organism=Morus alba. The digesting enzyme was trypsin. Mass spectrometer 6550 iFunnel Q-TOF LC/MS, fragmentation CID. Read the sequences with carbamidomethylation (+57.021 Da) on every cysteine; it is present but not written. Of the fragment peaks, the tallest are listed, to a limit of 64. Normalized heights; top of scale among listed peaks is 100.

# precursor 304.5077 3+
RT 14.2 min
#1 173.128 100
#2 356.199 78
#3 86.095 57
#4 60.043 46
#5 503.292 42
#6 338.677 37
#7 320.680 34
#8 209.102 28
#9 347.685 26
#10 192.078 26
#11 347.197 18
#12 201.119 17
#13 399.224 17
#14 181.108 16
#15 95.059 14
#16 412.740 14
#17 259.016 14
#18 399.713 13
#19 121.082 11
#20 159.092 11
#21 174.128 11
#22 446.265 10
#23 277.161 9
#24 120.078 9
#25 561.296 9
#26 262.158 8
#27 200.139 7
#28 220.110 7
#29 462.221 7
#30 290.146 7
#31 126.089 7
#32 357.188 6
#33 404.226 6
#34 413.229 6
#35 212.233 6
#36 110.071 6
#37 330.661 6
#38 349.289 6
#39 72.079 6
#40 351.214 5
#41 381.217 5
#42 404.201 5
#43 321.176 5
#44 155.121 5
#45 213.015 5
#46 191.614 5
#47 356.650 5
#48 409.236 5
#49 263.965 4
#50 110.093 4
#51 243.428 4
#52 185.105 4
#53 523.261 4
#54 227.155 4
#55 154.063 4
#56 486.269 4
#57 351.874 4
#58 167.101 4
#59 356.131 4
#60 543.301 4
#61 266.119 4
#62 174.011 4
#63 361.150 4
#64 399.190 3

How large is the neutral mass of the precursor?
910.501 Da; that is (m/z − 1.00728) times 3.

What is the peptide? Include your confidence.
SLAHGGLTR, 0.99

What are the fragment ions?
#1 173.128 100 a2
#2 356.199 78 y7^2
#3 86.095 57 Imm-L/I
#4 60.043 46 Imm-S
#5 503.292 42 y5
#6 338.677 37 unassigned
#7 320.680 34 y6^2
#8 209.102 28 internal AH
#9 347.685 26 y7-17^2
#10 192.078 26 unassigned
#11 347.197 18 unassigned
#12 201.119 17 unassigned
#13 399.224 17 unassigned
#14 181.108 16 internal AH-28
#15 95.059 14 unassigned
#16 412.740 14 y8^2
#17 259.016 14 unassigned
#18 399.713 13 unassigned
#19 121.082 11 unassigned
#20 159.092 11 unassigned
#21 174.128 11 unassigned
#22 446.265 10 unassigned
#23 277.161 9 unassigned
#24 120.078 9 unassigned
#25 561.296 9 unassigned
#26 262.158 8 unassigned
#27 200.139 7 unassigned
#28 220.110 7 unassigned
#29 462.221 7 unassigned
#30 290.146 7 unassigned
#31 126.089 7 unassigned
#32 357.188 6 unassigned
#33 404.226 6 y8-17^2
#34 413.229 6 unassigned
#35 212.233 6 unassigned
#36 110.071 6 Imm-H
#37 330.661 6 unassigned
#38 349.289 6 unassigned
#39 72.079 6 unassigned
#40 351.214 5 unassigned
#41 381.217 5 unassigned
#42 404.201 5 unassigned
#43 321.176 5 unassigned
#44 155.121 5 unassigned
#45 213.015 5 unassigned
#46 191.614 5 unassigned
#47 356.650 5 unassigned
#48 409.236 5 unassigned
#49 263.965 4 unassigned
#50 110.093 4 unassigned
#51 243.428 4 unassigned
#52 185.105 4 unassigned
#53 523.261 4 b6
#54 227.155 4 unassigned
#55 154.063 4 unassigned
#56 486.269 4 y5-17
#57 351.874 4 unassigned
#58 167.101 4 unassigned
#59 356.131 4 unassigned
#60 543.301 4 unassigned
#61 266.119 4 unassigned
#62 174.011 4 unassigned
#63 361.150 4 unassigned
#64 399.190 3 unassigned

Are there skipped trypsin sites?
There are none.

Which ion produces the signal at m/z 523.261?
The peak at m/z 523.261 comes from b6, that is, the first 6 residues (SLAHGG), charge 1+.

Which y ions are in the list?
y5, y6, y7 and y8.

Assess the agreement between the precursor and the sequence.
Calculation gives m/z 304.5068, hence an error of +3.1 ppm.